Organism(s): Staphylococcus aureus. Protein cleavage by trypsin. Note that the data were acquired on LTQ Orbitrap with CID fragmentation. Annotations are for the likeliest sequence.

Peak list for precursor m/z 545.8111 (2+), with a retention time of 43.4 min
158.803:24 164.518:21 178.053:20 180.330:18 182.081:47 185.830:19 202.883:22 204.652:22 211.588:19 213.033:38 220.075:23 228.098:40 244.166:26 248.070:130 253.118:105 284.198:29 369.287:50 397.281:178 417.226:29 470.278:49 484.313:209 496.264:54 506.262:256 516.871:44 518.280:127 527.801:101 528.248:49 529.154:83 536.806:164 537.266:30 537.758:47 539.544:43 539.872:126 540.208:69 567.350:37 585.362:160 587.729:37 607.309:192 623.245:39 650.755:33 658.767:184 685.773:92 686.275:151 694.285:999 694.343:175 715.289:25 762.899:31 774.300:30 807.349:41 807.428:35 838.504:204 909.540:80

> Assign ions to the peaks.
y1 (182.081); y2 (253.118); b3 (284.198); a4 (369.287); b4 (397.281); b5 (484.313); y5 (506.262); prec-H2O²⁺ (536.806); b6-H2O (567.350); b6 (585.362); y6 (607.309); y7 (694.343); y8 (807.428); b9 (838.504); b10 (909.540)

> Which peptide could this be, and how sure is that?
LGIISTPGVAY
Estimated confidence: confident